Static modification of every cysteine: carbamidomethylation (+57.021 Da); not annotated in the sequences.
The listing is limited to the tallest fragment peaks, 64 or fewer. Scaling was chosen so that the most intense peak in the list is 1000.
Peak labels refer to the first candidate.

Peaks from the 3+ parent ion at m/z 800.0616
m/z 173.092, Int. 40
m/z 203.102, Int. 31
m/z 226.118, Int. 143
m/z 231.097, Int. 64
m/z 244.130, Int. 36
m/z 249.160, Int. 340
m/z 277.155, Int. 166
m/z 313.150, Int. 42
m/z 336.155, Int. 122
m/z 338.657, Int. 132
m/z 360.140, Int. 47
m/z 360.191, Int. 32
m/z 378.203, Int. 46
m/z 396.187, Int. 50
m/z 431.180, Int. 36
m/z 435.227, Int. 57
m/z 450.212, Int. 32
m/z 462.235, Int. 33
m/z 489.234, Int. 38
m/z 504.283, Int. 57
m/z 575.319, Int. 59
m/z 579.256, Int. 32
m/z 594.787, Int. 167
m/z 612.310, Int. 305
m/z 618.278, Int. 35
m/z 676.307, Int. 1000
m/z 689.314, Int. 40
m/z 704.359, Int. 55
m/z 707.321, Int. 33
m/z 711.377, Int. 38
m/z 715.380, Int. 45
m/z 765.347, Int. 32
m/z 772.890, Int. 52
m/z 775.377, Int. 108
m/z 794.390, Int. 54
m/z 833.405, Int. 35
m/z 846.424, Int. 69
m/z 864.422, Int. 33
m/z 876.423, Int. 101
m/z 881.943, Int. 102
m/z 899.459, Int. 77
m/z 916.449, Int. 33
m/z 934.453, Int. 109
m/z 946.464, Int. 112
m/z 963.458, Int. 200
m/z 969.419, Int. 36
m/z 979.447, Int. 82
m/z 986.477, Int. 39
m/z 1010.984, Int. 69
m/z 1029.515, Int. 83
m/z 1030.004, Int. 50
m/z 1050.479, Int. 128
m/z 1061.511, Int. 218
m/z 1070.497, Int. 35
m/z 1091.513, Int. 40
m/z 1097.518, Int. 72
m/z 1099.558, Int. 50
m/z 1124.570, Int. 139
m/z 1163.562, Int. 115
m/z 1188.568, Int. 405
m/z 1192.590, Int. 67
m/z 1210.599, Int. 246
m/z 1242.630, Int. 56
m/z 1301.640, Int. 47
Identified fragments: 450.212 (y_3 +M[Oxidation]QR) | 579.256 (y_4 +E) | 676.307 (y_5 +P) | 338.657 (y_5(2+)) | 775.377 (y_6 +V) | 876.423 (y_7 +T) | 963.458 (y_8 +S) | 1091.513 (y_9 +Q) | 1188.568 (y_10 +P) | 594.787 (y_10(2+)) | 1301.640 (y_11 +L) | 715.380 (y_12(2+) +K) | 772.890 (y_13(2+) +D) | 846.424 (y_14(2+) +F) | 881.943 (y_15(2+) +A) | 946.464 (y_16(2+) +E) | 1010.984 (y_17(2+) +E) | 1061.511 (y_18(2+) +T) | 277.155 (b_2 +LY) | 378.203 (b_3 +T) | 707.321 (b_6 +EEA) | 969.419 (b_8 +FD) | 1097.518 (b_9 +K) | 1210.599 (b_10 +L) | 612.310 (y_5-CH4SO) | 711.377 (y_6-CH4SO) | 899.459 (y_8-CH4SO) | 1124.570 (y_10-CH4SO) | 1029.515 (y_18-CH4SO(2+)) | 360.191 (b_3-H2O) | 489.234 (b_4-H2O) | 618.278 (b_5-H2O) | 689.314 (b_6-H2O) | 1192.590 (b_10-H2O) | 249.160 (a_2) | 794.390 (precursor-NH3(3+)) | 203.102 (internal TE-CO) | 226.118 (internal PQ) | 231.097 (internal TE) | 244.130 (internal DK) | 313.150 (internal PQS) | 360.140 (internal TEE) | 431.180 (internal TEEA) | 462.235 (internal AFDK) | 504.283 (internal FDKL)
Interpretation: LYTEEAFDKLPQSTVPEM[Oxidation]QR, probability 99%
Molecular formula: C105H164N26O36S; Error: +4.5 ppm; Organism: Homo sapiens; Observed mass: 2397.163 Da
Looks chimeric with: TAYVLADVM[Oxidation]DDQLK, 2+, precursor 799.40. Ions: 173.092 (b_2) | 336.155 (b_3) | 435.227 (b_4) | 765.347 (y_6) | 1050.479 (y_9) | 1163.562 (y_10)

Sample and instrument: Biological source: Homo sapiens. The sample: strain: HEK293T; material: cells. Protease for the digest: trypsin. Fragmented using HCD.